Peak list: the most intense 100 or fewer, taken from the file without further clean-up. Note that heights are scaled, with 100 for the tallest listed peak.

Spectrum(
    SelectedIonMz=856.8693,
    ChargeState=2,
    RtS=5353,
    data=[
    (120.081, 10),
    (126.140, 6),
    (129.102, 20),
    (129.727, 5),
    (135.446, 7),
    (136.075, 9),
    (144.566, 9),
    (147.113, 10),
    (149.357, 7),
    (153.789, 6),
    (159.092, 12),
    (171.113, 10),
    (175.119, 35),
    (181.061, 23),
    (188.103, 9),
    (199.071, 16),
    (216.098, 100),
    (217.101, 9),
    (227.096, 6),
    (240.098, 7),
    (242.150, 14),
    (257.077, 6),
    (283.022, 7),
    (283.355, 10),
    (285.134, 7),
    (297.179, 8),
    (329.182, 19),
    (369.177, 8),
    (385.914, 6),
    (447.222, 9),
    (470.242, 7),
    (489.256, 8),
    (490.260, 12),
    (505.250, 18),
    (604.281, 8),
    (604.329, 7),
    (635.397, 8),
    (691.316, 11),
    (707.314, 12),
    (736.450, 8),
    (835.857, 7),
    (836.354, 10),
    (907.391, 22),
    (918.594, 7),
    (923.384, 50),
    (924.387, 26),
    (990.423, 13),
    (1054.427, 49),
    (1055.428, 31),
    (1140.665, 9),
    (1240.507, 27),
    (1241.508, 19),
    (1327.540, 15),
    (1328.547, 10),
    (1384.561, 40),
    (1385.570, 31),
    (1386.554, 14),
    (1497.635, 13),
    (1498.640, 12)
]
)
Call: SQLGSWM[Oxidation]SESDWQR
How sure: fairly high
Competing matches: SQLGSWMSESDW[Oxidation]QR [very low]
Localization is not certain.
PTMs: oxidation on M7; Molecular formula: C72H105N21O26S; Calculated mass: 1711.7260 Da; Mass error: -1.2 ppm; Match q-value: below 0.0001; Protein: phosphoenolpyruvate carboxykinase (GTP) (pck2, A0A8C4DW15); Taxon: Dicentrarchus labrax; Observed mass: 1711.724 Da
Peak identities for the first candidate: 159.092 = imm W, 171.113 = int LG, 175.119 = y1, 188.103 = a2, 199.071 = b2-NH3, 216.098 = b2, 217.101 = b2 isotope, 242.150 = int QL, 329.182 = b3, 369.177 = b4-NH3, 489.256 = y3, 604.281 = y4, 691.316 = y5, 907.391 = y7, 990.423 = y8-CH4SO, 1054.427 = y8, 1055.428 = y8 isotope, 1240.507 = y9, 1241.508 = y9 isotope, 1327.540 = y10, 1328.547 = y10 isotope, 1384.561 = y11, 1385.570 = y11 isotope, 1497.635 = y12, 1498.640 = y12 isotope

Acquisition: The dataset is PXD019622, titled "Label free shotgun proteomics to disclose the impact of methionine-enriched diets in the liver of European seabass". This one is from Dicentrarchus labrax. Sample conditions: material: liver; time: 85 days of feeding. Proteins were subjected to digestion with trypsin. Data were collected on Q Exactive.